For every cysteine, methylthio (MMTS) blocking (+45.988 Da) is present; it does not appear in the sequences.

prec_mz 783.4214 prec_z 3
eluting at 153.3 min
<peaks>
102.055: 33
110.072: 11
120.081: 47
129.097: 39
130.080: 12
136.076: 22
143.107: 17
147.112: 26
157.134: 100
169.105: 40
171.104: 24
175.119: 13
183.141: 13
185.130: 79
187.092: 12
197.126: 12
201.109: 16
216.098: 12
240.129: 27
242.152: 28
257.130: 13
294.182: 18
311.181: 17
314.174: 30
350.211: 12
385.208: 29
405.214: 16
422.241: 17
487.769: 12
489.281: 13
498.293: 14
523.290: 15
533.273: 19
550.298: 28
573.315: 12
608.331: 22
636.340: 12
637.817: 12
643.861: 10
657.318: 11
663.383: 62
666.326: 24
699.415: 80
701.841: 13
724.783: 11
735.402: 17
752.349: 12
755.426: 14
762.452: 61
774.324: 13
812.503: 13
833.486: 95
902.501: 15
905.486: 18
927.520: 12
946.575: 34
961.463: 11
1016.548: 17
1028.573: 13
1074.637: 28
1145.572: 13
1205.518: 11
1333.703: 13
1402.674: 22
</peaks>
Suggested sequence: AIEALKEFNEEGALAVLQQFK [near certain]
Modifications: none; Elemental formula: C107H170N26O33; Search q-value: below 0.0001; Observed mass: 2347.242 Da
Ions assigned: 157.134 a2, 833.486 y7, 185.130 b2, 663.383 y5, 762.452 y6, 120.081 imm F, 946.575 y8, 102.055 imm E, 314.174 b3, 385.208 b4, 550.298 y4, 242.152 int LQ, 1074.637 y10, 147.112 y1, 666.326 b12^2+, 1402.674 b13, 533.273 y4-17, 294.182 y2, 1016.548 b9, 422.241 y3, 405.214 y3-17, 902.501 b8, 498.293 b5, 755.426 b7, 1145.572 b10, 701.841 b13^2+, 637.817 b11^2+, 657.318 b12-18^2+
Further peaks fit a co-eluting peptide: VAPAPAVEAVPAAAAVAAAPVGTFTDIPISNIR, charge 4, m/z 782.69; its peaks: 175.119 y1, 489.281 y4, 699.415 y6, 735.402 b8, 812.503 y7, 1028.573 y9

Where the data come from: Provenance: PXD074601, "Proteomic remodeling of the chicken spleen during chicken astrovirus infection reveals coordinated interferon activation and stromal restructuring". The sample material stems from Gallus gallus. The sample: strain: specific-pathogen-free White Leghorn; material: spleen; time: 4 days post-infection. The protein sample was treated with trypsin for digestion. Instrument for these spectra: Q Exactive.